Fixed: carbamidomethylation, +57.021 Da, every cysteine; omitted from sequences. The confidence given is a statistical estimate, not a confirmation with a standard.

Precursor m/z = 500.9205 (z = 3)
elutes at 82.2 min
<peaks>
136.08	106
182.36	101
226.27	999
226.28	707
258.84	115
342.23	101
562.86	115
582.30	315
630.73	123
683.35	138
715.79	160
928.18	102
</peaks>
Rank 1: VNAAGYIETPFYR
ID confidence: 60%
Not ruled out: none in contention
Observed mass: 1499.740 Da
Assignments:
582.30 → y4+
683.35 → y5+
136.08 → immonium Y

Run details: The study's record names Synechocystis sp. PCC 6803 and Chlamydomonas reinhardtii. Conditions of this sample: extract: co-immunoprecipitation eluate, in-gel trypsin digest. The peptides result from digestion with trypsin. MS2 fragmentation method: HCD.